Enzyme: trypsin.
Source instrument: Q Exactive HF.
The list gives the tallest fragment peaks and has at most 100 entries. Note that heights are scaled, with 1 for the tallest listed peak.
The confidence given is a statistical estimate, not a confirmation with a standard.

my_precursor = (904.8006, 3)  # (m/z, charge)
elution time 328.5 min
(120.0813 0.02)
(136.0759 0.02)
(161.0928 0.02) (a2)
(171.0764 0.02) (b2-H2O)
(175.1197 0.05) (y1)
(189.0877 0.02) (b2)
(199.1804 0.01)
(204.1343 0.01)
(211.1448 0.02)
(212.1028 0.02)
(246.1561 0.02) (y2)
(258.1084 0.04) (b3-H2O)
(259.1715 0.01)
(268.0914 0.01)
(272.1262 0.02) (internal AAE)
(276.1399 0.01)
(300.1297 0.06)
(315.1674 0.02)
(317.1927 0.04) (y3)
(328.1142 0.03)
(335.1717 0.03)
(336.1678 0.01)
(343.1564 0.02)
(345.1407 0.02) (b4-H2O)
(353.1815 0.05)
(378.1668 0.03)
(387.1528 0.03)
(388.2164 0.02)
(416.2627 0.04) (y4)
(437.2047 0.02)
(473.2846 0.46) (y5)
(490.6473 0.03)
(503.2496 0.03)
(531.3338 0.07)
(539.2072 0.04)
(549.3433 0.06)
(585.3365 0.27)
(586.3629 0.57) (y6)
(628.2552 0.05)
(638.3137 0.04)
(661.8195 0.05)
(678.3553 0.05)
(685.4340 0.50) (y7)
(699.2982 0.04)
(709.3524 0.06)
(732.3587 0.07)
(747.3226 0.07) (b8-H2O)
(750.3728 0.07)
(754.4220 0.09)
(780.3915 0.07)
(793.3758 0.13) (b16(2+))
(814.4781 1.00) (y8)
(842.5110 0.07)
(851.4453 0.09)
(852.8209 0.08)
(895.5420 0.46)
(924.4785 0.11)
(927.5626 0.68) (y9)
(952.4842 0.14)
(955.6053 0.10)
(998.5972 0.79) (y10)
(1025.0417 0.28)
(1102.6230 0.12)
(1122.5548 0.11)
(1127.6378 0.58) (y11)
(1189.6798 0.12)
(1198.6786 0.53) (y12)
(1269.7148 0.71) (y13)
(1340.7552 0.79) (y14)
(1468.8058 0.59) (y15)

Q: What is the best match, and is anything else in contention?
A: TSSSETATQLTHQAAAEALEVLGVAAR [0.99]

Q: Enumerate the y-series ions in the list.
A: y1, y2, y3, y4, y5, y6, y7, y8, y9, y10, y11, y12, y13, y14 and y15.

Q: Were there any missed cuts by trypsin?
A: There are none.

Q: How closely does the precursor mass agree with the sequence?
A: Against the calculated m/z of 904.7981, the error is +2.7 ppm.

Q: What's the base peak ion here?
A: It is y8 at m/z 814.4781: the last 8 residues (EVLGVAAR), charge 1+.